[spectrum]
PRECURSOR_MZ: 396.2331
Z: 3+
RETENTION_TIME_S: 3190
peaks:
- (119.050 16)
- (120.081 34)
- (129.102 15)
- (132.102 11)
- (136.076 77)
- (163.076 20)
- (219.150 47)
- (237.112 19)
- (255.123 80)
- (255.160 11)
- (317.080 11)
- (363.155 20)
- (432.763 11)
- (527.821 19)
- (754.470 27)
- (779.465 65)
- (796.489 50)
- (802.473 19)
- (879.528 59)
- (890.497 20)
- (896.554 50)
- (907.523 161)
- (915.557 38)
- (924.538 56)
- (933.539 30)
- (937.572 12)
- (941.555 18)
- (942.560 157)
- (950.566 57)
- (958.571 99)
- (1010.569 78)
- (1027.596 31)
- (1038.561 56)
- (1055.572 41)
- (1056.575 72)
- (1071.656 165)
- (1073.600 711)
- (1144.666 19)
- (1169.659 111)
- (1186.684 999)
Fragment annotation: 1186.684 = precursor | 1071.656 = y8 | 907.523 = b7-NH3 | 779.465 = b6-NH3 | 924.538 = b7 | 1038.561 = b8-NH3 | 896.554 = a7 | 796.489 = b6 | 1055.572 = b8 | 915.557 = y7 | 1027.596 = a8 | 527.821 = y8-NH3++ | 132.102 = y1
Sequence: DRVRLRQML
ID confidence: 99%
Could also be: none in contention
Molecular formula: C49H91N19O13S
Precursor error: +0.9 ppm
Bonds covered: 5 of 8
Observed mass: 1185.677 Da
Residues whose order the peaks leave open: V3-R6

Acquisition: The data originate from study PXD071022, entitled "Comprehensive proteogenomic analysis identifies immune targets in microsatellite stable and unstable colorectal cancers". The material is from Homo sapiens. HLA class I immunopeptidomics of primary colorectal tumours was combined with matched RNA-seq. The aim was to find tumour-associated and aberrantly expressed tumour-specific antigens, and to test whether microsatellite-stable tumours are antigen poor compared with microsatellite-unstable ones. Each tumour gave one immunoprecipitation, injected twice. Experimental condition: material: primary tumor tissue (colon); clinical group: colorectal adenocarcinoma; extract: HLA class I peptides (W6/32 immunoprecipitation). No protease was added before measurement. The instrument in this experiment was Orbitrap Ascend.